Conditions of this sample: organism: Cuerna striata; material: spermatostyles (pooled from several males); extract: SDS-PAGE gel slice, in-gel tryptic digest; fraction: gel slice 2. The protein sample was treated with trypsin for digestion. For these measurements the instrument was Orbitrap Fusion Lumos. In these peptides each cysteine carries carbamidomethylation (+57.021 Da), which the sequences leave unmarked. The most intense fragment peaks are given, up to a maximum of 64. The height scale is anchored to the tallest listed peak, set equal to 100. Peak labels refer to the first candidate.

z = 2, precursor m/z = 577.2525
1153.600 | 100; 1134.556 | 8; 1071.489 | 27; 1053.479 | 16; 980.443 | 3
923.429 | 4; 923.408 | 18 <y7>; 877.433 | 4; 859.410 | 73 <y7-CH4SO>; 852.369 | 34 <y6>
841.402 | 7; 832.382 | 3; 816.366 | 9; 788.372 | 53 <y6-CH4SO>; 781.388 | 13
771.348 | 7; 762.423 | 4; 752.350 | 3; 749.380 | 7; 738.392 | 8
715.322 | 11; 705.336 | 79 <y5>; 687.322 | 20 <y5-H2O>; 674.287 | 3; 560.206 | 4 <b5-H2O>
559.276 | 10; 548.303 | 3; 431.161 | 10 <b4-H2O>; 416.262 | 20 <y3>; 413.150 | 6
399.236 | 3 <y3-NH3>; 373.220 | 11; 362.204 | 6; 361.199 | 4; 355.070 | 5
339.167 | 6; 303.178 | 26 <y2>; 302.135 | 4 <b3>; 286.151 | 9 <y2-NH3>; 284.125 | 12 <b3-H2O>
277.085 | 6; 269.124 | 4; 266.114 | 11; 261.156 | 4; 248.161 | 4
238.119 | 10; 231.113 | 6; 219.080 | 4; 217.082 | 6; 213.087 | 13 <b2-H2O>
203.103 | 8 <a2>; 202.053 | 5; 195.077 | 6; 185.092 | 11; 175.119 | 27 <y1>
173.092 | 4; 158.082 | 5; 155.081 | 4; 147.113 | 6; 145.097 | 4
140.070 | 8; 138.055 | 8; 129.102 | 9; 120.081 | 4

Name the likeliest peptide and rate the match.
ETAM(ox)ECIQR
Probability: 99%
Likely also present: QFQSNSVTNK/2 at m/z 576.79, with y1 147.113, y2 261.156, y3 362.204, y5 548.303, y7 749.380, y8 877.433